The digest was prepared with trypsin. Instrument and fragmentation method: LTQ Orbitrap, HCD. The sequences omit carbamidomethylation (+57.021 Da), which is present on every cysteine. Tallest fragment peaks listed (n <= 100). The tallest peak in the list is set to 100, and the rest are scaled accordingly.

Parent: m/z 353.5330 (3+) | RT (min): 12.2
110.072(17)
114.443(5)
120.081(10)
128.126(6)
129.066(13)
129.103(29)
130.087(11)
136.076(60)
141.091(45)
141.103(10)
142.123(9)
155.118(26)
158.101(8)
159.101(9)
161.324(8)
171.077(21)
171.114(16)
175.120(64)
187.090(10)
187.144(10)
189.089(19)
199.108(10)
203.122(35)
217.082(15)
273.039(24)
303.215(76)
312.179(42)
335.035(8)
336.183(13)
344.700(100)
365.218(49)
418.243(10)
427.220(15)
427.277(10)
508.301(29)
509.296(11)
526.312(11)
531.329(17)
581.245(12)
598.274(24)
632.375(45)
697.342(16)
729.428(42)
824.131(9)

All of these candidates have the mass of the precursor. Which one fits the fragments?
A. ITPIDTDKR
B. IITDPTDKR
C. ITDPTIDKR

C fits best. Matched b and y ions by option: 3 for A, 3 for B and 8 for C.

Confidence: very high
Labelled peaks: y1 at 175.120, a2 at 187.144, y2 at 303.215, y6^2+ at 365.218, y3 at 418.243, b4 at 427.220, y4 at 531.329, y5 at 632.375, y6 at 729.428